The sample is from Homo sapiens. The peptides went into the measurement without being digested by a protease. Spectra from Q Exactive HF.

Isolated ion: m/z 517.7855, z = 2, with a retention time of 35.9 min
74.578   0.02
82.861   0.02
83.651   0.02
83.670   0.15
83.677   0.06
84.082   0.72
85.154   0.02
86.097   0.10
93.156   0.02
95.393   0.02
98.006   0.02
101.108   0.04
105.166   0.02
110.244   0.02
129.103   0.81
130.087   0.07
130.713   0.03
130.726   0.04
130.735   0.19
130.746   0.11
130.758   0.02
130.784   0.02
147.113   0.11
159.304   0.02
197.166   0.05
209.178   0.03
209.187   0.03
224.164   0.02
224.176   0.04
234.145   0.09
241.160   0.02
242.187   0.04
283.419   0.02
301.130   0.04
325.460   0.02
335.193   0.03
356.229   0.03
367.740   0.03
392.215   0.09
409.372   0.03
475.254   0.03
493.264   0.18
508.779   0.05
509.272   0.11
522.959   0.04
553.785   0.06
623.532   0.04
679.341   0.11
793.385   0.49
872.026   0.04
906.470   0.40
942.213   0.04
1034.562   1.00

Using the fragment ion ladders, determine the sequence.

From precursor m/z 517.7855 and charge 2+, the neutral mass comes to 1033.556 Da.

y ladder (C-terminus first), start = water + proton (19.018):
y1 147.113: +128.095 = K
y2 234.145: +87.032 = S
y3 335.193: +101.048 = T
y4 392.215: +57.022 = G
y5 493.264: +101.049 = T
y6 679.341: +186.077 = W
y7 793.385: +114.044 = N
y8 906.470: +113.085 = L/I
Taking the last y ion from MH+ leaves 128.09 = K

The b ions, taken from the N-terminus, build up from a proton (1.007):
b2 242.187: +241.180 = a gap (could be K + L/I, in either order)
b3 356.229: +114.042 = N

So the match is KLNWTGTSK, and its mass works out to 1033.556 Da. The steps do not tell L from I, so the letters chosen there are not shown by the ladders.

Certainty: 99%
What each peak is: 147.113 = y_1, 234.145 = y_2, 335.193 = y_3, 392.215 = y_4, 493.264 = y_5, 679.341 = y_6, 793.385 = y_7, 906.470 = y_8, 242.187 = b_2, 356.229 = b_3, 129.103 = y_1-18, 130.087 = y_1-17, 475.254 = y_5-18, 224.176 = b_2-18, 101.108 = a_1, 508.779 = prec-18^2+, 509.272 = prec-17^2+, 1034.562 = prec, 84.082 = imm. K-17, 86.097 = imm. L/I